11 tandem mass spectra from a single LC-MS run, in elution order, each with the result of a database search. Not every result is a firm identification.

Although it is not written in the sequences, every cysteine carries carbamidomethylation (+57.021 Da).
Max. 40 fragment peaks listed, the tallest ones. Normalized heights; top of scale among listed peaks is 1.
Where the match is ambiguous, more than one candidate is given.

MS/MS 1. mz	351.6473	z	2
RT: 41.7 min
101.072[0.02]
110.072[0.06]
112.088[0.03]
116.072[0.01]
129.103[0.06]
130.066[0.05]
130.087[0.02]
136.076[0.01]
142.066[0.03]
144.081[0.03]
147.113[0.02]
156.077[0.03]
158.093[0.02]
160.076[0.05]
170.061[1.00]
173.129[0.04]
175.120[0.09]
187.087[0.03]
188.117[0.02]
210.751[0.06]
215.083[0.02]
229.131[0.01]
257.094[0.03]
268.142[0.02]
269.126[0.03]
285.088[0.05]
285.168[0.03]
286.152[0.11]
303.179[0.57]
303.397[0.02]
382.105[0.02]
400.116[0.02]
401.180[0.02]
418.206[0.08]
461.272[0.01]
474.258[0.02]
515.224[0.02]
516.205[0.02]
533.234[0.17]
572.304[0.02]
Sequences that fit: none found

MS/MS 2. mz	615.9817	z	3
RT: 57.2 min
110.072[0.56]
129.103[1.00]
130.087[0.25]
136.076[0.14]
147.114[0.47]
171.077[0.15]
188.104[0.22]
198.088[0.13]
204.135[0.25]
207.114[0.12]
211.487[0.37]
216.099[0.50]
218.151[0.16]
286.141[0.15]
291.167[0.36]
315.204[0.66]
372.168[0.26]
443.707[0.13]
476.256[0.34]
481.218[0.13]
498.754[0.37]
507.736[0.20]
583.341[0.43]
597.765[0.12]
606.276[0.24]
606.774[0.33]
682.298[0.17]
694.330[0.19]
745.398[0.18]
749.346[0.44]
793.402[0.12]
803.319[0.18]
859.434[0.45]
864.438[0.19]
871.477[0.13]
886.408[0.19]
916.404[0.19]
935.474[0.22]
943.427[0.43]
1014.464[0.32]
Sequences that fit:
- KTDVTHTQAAVAM(ox)PTMK - good
Mods: oxidation on M13
Explained intensity: 30%
Ions assigned: y(1)-H2O = 129.103, imm H = 110.072, y(1) = 147.114, y(4) = 476.256, y(1)-NH3 = 130.087, y(9) = 935.474, y(8) = 864.438, y(6) = 694.330, y(9)-CH4SO = 871.477, y(7) = 793.402

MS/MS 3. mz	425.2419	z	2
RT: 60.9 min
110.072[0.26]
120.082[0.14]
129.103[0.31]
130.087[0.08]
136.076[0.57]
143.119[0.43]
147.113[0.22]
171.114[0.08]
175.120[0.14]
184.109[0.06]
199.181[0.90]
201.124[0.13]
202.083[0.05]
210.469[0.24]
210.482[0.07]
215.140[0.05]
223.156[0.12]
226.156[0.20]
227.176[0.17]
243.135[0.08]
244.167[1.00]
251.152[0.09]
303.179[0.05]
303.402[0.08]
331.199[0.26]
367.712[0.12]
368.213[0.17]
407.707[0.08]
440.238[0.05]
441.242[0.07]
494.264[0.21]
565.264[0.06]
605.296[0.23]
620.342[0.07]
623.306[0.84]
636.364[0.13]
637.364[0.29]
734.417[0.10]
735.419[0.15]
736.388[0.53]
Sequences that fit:
- IIEYSPK - good
Mods: none
Explained intensity: 64%
Ions assigned: y(2) = 244.167, a(2) = 199.181, y(5) = 623.306, imm Y = 136.076, y(6) = 736.388, y(1)-H2O = 129.103, y(3) = 331.199, y(5)-H2O = 605.296, y(1) = 147.113, y(4) = 494.264, y(2)-H2O = 226.156, b(2) = 227.176, y(1)-NH3 = 130.087, int IE = 243.135, int IE-CO = 215.140

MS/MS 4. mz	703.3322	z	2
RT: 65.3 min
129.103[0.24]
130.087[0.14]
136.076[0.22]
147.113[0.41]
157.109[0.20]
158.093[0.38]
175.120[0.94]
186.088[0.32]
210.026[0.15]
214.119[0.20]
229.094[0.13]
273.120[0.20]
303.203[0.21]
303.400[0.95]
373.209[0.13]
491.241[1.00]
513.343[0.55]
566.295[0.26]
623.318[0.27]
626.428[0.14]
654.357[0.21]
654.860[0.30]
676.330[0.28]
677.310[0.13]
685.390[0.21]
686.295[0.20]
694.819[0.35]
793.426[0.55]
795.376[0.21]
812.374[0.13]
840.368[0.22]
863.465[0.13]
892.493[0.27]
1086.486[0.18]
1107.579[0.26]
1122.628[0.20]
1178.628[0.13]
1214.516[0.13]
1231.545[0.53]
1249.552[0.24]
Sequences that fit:
- RYYGGNEYIDR - good
Mods: none
Explained intensity: 35%
Ions assigned: y(1) = 175.120, b(10) = 1231.545, y(1)-NH3 = 158.093, precursor-NH3++ = 694.819, y(4) = 566.295, y(10) = 1249.552, imm Y = 136.076, b(7) = 840.368, y(2)-NH3 = 273.120, y(1)-H2O = 157.109, y(9) = 1086.486, int GGN = 229.094, a(7) = 812.374, b(10)-NH3 = 1214.516

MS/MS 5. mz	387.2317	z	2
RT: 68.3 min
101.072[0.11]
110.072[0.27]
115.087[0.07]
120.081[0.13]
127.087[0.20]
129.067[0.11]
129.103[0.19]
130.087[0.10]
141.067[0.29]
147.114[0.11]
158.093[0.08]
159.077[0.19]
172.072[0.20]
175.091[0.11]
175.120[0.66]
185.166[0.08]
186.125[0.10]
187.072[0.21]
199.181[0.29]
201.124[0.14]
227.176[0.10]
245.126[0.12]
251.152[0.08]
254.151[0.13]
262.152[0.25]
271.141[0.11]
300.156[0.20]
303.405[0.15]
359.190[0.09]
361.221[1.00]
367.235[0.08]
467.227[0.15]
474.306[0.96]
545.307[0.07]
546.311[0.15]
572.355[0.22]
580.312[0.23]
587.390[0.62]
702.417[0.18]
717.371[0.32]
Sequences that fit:
- EGLLVSR - good
Mods: none
Explained intensity: 53%
Ions assigned: y(3) = 361.221, y(4) = 474.306, y(1) = 175.120, y(5) = 587.390, int LL-CO = 199.181, y(2) = 262.152, b(2) = 187.072, b(3) = 300.156, a(2) = 159.077, y(2)-NH3 = 245.126, int LL = 227.176, y(1)-NH3 = 158.093

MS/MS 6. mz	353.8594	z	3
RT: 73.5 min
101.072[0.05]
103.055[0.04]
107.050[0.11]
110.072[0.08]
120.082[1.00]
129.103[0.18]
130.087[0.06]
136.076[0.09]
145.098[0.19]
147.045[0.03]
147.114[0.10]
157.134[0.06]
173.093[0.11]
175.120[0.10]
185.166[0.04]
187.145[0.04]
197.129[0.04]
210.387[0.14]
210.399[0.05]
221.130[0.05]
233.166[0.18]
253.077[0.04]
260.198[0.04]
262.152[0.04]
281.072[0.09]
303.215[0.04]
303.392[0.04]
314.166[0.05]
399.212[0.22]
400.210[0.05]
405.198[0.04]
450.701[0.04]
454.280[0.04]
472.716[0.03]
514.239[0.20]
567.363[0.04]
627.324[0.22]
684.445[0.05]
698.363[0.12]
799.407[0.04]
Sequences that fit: no reliable match

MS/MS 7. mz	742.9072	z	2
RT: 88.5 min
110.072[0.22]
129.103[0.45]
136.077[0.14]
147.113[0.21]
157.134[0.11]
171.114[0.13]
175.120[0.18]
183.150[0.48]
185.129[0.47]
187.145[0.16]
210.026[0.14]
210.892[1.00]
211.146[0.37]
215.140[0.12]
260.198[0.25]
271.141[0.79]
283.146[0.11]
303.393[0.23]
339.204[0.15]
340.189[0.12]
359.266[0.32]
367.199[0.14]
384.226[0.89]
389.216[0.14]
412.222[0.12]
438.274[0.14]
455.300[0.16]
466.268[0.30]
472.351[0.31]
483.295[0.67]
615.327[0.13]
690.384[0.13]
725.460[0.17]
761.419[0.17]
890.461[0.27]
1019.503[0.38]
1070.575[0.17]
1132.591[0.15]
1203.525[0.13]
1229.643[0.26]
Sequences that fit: unknown

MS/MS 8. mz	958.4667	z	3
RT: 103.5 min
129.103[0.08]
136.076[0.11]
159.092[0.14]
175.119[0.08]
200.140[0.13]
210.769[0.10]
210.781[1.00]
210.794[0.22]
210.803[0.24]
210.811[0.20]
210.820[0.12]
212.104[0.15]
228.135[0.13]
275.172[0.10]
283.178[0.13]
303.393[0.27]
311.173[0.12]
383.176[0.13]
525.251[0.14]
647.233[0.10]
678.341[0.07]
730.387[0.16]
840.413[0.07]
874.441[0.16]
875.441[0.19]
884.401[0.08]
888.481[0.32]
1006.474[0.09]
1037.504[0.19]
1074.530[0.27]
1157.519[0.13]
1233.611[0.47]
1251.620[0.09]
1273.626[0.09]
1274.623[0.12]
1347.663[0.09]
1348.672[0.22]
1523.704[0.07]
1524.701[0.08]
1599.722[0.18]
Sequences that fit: unidentified

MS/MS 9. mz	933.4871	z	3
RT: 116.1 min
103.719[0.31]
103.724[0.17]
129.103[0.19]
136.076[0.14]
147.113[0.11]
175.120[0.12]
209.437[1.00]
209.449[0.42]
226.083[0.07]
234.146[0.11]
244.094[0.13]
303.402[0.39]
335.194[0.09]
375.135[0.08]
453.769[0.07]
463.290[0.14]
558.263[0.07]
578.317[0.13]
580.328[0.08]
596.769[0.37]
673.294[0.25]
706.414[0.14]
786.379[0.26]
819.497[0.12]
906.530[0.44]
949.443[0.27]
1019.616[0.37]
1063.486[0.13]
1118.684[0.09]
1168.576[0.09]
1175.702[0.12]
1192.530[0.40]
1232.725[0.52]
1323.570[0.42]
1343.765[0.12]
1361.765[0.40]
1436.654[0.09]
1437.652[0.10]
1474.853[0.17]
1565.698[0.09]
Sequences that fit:
- RESIRLVAQQSLPQEPSEQETGTSK - fair
Ions assigned: y(11) = 1192.530, y(11)++ = 596.769, y(1)-H2O = 129.103, b(8)++ = 463.290, y(10) = 1063.486, y(2) = 234.146, y(1) = 147.113, y(3) = 335.194

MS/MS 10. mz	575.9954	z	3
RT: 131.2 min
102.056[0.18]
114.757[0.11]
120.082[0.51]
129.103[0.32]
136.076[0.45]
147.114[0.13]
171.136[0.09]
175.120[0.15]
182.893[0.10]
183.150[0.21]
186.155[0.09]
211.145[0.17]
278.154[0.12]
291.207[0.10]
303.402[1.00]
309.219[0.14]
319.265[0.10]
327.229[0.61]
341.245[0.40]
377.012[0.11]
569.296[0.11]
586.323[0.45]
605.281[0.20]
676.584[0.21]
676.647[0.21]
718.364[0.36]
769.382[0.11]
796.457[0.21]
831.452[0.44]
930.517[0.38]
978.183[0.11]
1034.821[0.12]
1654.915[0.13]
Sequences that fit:
- TKIENPLVLIDEVDK - good
Mods: none
Explained intensity: 34%
Ions assigned: b(5) = 586.323, y(7) = 831.452, y(8) = 930.517, y(6) = 718.364, y(1)-H2O = 129.103, b(7) = 796.457, y(5) = 605.281, imm E = 102.056, y(1) = 147.114, b(5)-NH3 = 569.296

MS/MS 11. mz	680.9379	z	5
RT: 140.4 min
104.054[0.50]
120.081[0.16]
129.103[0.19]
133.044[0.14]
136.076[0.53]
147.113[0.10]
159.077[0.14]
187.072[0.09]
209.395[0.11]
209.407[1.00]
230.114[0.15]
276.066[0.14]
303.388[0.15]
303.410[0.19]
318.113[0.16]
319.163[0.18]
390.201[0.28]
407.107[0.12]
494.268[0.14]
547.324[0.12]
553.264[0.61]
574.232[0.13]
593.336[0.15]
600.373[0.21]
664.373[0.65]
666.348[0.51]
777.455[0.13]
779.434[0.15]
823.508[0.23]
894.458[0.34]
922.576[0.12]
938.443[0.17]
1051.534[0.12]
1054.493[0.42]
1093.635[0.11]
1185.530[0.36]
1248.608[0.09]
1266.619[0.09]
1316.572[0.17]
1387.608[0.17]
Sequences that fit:
- TQKPIIAAVNGYALGGGCELAMMCDIIYAGDK - firm
Mods: only the fixed ones
Explained intensity: 66%
Ions assigned: b(13)++ = 664.373, y(5) = 553.264, imm Y = 136.076, y(6) = 666.348, imm M = 104.054, y(9) = 1054.493, y(10) = 1185.530, y(8) = 894.458, y(4) = 390.201, b(8) = 823.508, y(1)-H2O = 129.103, y(3) = 319.163, y(11) = 1316.572, y(12) = 1387.608, b(2) = 230.114, y(7) = 779.434, imm C(cam) = 133.044, int CD = 276.066, int MCD = 407.107, b(11)++ = 547.324, b(9) = 922.576, b(11) = 1093.635, y(1) = 147.113
Apparently also in the isolation window: DAMVEVHGVLNTIAVSLM(ox)K [z=3] - b(2) = 187.072, b(3) = 318.113, y(4) = 494.268, y(5) = 593.336, y(7) = 777.455, b(9) = 938.443, b(10) = 1051.534, b(12) = 1266.619

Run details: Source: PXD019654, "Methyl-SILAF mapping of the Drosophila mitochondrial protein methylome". Sampled organism(s): Drosophila melanogaster. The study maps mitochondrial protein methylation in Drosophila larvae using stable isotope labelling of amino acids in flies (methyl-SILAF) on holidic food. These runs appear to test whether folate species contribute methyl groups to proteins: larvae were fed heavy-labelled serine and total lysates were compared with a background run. Protein cleavage by trypsin. Precursor fragmentation: HCD.